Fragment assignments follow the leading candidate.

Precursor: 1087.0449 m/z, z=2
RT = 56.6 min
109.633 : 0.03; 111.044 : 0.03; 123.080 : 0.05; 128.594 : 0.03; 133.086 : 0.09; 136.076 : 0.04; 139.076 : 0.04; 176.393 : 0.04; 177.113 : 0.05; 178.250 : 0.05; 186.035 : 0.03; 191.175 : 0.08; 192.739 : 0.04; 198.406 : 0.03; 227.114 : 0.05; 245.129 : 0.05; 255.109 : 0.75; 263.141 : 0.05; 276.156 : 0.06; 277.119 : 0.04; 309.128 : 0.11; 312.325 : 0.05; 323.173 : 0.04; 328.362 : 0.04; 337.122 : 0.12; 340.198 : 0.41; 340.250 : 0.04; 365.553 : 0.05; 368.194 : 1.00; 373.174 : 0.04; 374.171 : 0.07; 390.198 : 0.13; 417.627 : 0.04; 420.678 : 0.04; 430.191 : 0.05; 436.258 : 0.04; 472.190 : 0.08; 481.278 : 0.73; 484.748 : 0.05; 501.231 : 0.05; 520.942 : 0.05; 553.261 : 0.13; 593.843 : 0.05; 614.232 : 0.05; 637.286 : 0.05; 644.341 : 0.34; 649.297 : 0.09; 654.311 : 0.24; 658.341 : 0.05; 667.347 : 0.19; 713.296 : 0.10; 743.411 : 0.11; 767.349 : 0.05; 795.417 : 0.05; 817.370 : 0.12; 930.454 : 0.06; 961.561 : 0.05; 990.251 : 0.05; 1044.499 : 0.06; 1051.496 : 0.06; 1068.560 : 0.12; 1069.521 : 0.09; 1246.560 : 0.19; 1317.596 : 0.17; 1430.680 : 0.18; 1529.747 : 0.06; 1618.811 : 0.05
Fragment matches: 276.16 y(2)+, 390.20 y(3)+, 553.26 y(4)+, 654.31 y(5)+, 817.37 y(6)+, 930.45 y(7)+, 1044.50 y(8)+, 1246.56 y(10)+, 1317.60 y(11)+, 1430.68 y(12)+, 1529.75 y(13)+, 255.11 b(3)+, 368.19 b(4)+, 481.28 b(5)+, 644.34 b(6)+, 743.41 b(7)+, 373.17 y(3)-NH3+, 637.29 y(5)-NH3+, 227.11 a(3)+, 340.20 a(4)+, 263.14 YV internal, 430.19 SDNL internal, 136.08 immonium Y
Top hit: [+26.0157]-GGNLLYVLASDNLYTYNEK (probable, 90%)
Theoretical neutral mass: 2172.0739 Da
Mass error: +0.6 ppm
Intensity explained: 66%
Bonds covered: 14 of 18
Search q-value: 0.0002
Residues the ladder does not order: G1-N3, S10-D11, E18-K19

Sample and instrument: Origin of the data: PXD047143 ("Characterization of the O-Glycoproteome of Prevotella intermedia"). The sample material stems from Prevotella intermedia ATCC 25611 = DSM 20706. Conditions of this sample: strain: ATCC 25611. The digestion used trypsin. The experiment used Orbitrap Fusion Lumos as its mass spectrometer.